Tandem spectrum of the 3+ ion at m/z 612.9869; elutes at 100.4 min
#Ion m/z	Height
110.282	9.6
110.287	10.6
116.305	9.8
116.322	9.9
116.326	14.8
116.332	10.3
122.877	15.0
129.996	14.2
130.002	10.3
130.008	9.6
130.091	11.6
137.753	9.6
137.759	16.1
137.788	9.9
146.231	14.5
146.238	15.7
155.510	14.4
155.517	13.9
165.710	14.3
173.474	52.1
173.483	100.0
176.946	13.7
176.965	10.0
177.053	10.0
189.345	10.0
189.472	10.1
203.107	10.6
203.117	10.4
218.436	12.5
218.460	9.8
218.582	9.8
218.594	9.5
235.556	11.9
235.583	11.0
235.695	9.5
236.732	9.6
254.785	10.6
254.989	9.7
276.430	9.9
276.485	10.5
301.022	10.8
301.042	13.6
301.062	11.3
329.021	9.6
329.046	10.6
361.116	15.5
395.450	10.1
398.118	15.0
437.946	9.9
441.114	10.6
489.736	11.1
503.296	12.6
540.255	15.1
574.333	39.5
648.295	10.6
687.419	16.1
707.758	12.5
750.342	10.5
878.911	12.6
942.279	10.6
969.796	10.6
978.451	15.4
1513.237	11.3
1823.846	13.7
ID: SLAHPEDIDTALATINR
Confidence in the match: fairly confident
Modified residues: none | Formula: C78H129N23O28 | Theoretical neutral mass: 1835.9377 Da | Error: +0.6 ppm | Matched intensity: 13% | Backbone bonds with an ion: 6 of 16 | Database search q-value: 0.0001 | Protein: histidine kinase (DVU_2616, Q728I7) | Organism: Nitratidesulfovibrio vulgaris | Neutral mass: 1835.939 Da
Labelled peaks: b9^2 at 489.736, y4 at 503.296, b10^2 at 540.255, y5 at 574.333, y6 at 687.419, b7 at 750.342, b9 at 978.451

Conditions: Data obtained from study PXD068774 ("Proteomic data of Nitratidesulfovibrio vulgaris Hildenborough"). The sample analysed here came from Nitratidesulfovibrio vulgaris str. Hildenborough. The study examines how the sulfonamide antibiotic sulfamethoxazole (SMX) affects the physiology and proteome of the sulfate-reducing bacterium Nitratidesulfovibrio vulgaris Hildenborough, which transforms SMX anaerobically. Triplicate cultures grown on hydrogen plus acetate with sulfate, with or without 100 µM SMX, and SMX cultures grown with lactate and sulfate were harvested in stationary phase for label-free shotgun proteomics. Recorded for this sample: strain: Hildenborough DSM 644; material: whole cell pellet; treatment: no sulfamethoxazole; dose: 0 µM; medium: hydrogen, acetate, sulfate; time: day 31, late stationary phase; extract: tryptic digest of crude extract. Peptides were generated by digestion with trypsin. Acquisition: HCD on Orbitrap Fusion.